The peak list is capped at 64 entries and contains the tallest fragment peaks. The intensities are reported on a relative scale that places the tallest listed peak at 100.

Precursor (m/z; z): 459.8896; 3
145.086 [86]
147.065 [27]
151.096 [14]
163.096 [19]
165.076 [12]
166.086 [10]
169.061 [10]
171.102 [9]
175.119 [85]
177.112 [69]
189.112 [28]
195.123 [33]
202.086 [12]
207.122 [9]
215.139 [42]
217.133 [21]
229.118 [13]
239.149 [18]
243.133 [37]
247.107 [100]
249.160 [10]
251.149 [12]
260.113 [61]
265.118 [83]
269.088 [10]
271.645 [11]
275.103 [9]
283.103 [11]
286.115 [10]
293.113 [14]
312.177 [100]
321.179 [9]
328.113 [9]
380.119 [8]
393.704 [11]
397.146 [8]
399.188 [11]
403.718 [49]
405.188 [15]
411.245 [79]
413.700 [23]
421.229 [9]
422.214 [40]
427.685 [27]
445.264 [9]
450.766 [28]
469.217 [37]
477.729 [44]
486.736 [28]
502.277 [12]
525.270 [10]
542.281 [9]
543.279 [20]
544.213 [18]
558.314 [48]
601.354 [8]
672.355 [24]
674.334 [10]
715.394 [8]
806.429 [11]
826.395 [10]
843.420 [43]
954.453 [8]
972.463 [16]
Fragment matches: y_1 +R = 175.119, y_2 +H = 312.177, y_3 +V = 411.245, y_4 +F = 558.314, y_5 +N = 672.355, y_6++ +N = 393.704, y_7 +G = 843.420, y_7++ = 422.214, y_8 +E = 972.463, y_8++ = 486.736, y_9++ +L = 543.279, b_2 +EY = 293.113, y_7-NH3 = 826.395, y_7-NH3++ = 413.700, y_8-H2O = 954.453, y_8-H2O++ = 477.729, b_2-H2O = 275.103, a_2 = 265.118, LE-CO internal = 215.139, LE internal = 243.133, GNN internal = 286.115
Putative IDs:
1) EYLEGNNFVHR	99%
Formula: C61H88N18O19
Intensity explained: 46%
Cleavages seen: 9 of 10
Taxon: Homo sapiens
Order taken from the database: E1-Y2

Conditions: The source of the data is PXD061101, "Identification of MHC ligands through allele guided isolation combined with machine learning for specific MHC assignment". The sample originates from Homo sapiens. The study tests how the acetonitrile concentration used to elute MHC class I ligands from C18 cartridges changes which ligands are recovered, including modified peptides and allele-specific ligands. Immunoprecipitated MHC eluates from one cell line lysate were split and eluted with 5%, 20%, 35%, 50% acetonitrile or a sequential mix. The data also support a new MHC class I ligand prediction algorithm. The sample: strain: LP-1; material: cell line MHC class I immunopeptides; extract: 20% acetonitrile C18 elution. The peptides were analyzed without enzymatic digestion. Fragment spectra were generated by HCD and measured on Q Exactive.